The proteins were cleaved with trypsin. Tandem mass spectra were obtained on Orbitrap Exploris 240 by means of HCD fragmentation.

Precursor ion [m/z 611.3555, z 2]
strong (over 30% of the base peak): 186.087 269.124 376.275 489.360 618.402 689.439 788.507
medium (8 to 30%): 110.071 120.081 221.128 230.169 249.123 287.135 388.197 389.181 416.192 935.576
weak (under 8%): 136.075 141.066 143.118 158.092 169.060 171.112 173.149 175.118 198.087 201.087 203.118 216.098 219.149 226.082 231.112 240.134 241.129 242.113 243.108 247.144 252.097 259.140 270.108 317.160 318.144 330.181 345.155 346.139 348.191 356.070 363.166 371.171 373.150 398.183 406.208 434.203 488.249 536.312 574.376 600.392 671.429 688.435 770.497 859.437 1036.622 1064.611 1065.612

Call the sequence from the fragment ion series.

The neutral mass is 1220.696 Da for the 2+ precursor at m/z 611.3555.

y-ion ladder, read starting at the C-terminus, from H2O plus a proton (19.018):
y1 376.275: +357.257 = K(+229.16)
y2 489.360: +113.085 = L/I
y3 618.402: +129.042 = E
y4 689.439: +71.037 = A
y5 788.507: +99.068 = V
y6 935.576: +147.069 = F
y7 1036.622: +101.046 = T
The whole peptide (MH+) lies 185.08 above the last y ion, matching a gap, perhaps A + N, or G + Q

Reading from the N-terminal end, the b series starts at a proton (1.007):
b2 186.087: +185.080 = a gap, perhaps A + N, or G + Q
b3 287.135: +101.048 = T
b4 434.203: +147.068 = F

Reading, N- to C-terminus: [185.080 Da]TFVAELK[TMT6plex] (unresolved stretches are given as masses). L = Leu or Ile.

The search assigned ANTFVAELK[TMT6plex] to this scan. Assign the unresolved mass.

AN accounts for the 185.080 gap (calc. 185.080).
The peptide's calculated mass is 1220.697 Da.

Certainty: 0.99
Annotated peaks: 689.439 -> y4, 376.275 -> y1, 489.360 -> y2, 788.507 -> y5, 618.402 -> y3, 269.124 -> b3-H2O, 186.087 -> b2, 287.135 -> b3, 230.169 -> intact tag, 120.081 -> immonium F, 221.128 -> internal TF-CO, 249.123 -> internal TF, 935.576 -> y6, 416.192 -> b4-H2O, 169.060 -> b2-NH3, 345.155 -> internal NTF-H2O, 216.098 -> internal NT, 219.149 -> internal FV-CO, 600.392 -> y3-H2O, 198.087 -> internal NT-H2O, 171.112 -> internal VA, 406.208 -> a4, 231.112 -> internal TF-H2O, 348.191 -> internal TFV, 259.140 -> a3, 671.429 -> y4-H2O, 330.181 -> internal TFV-H2O, 247.144 -> internal FV, 363.166 -> internal NTF, 270.108 -> b3-NH3, 201.087 -> internal AE, 158.092 -> a2, 434.203 -> b4, 1036.622 -> y7, 770.497 -> y5-H2O, 143.118 -> internal VA-CO